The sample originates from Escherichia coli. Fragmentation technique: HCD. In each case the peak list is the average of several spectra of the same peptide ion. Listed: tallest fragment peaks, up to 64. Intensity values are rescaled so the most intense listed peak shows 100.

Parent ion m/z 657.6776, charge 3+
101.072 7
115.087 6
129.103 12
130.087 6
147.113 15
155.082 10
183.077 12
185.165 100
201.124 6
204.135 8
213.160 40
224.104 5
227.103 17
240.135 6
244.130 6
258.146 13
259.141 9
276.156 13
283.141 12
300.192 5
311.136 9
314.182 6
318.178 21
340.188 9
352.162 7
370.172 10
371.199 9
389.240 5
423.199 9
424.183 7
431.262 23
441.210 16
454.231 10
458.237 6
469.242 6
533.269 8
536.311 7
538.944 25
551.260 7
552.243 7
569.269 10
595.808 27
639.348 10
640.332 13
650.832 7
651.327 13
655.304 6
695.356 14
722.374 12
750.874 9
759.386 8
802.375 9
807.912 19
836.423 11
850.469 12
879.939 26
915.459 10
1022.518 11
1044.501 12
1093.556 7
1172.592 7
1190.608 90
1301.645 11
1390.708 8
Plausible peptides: {"VLSGPQAQPAGDKGEFIEK": "firm, 99%"}
Modifications: none; Molecular formula: C87H139N23O29; Theoretical neutral mass: 1970.0109 Da; Intensity explained: 64%; Bonds covered: 14 of 18
Identified fragments: y1 (147.113); y2 (276.156); y3 (389.240); y4 (536.311); y6 (722.374); y7 (850.469); y9 (1022.518); y10 (1093.556); y11 (1190.608); y11^2 (595.808); y13^2 (695.356); y14^2 (759.386); y15^2 (807.912); y16^2 (836.423); y17^2 (879.939); b2 (213.160); b3 (300.192); y1-18 (129.103); y1-17 (130.087); y2-18 (258.146); y11-18 (1172.592); y12-17 (1301.645); y12-18^2 (650.832); y12-17^2 (651.327); y14-17^2 (750.874); a2 (185.165); int GP (155.082); int LS (201.124); int DK (244.130); int GPQ (283.141); int SGPQ (370.172); int PAGDK (469.242); Q immonium (101.072)